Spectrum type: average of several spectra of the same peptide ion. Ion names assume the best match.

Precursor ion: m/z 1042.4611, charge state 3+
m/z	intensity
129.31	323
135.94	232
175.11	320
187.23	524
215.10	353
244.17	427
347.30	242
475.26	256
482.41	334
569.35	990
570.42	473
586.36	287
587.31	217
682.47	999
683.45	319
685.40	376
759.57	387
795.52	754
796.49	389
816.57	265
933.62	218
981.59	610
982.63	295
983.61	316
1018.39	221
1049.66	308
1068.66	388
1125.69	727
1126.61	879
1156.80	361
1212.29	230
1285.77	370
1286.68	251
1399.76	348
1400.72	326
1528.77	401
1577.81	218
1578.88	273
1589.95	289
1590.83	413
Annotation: y1 +R (175.11), y3 +C(+57.02)F (482.41), y4 +S (569.35), y5 +L (682.47), y6 +L (795.52), y7 +W (981.59), y8 +S (1068.66), y9 +G (1125.69), y10 +C(+57.02) (1285.77), y11 +N(+0.98) (1400.72), y18++ (1049.66), b2 +DV (215.10), b5 +DQQ (586.36), b6 +V (685.40), y21-H2O++ (1212.29), b15-H2O (1578.88), a2 (187.23), y4 isotope (570.42), y5 isotope (683.45), y6 isotope (796.49), y7 isotope (982.63), y10 isotope (1286.68)
Candidates:
  DVDQQVQSQHSSASVEN(+0.98)C(+57.02)GSWLLSC(+57.02)FR - low
  DVDQQVQSQ(+0.98)HSSASVENC(+57.02)GSWLLSC(+57.02)FR - very low
  DVDQQVQ(+0.98)SQHSSASVENC(+57.02)GSWLLSC(+57.02)FR - very low
The doubt is over which residue is modified.

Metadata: Source organism: Zea mays. Fragmented using HCD. The fragment scans are low resolution (about ±0.5 m/z).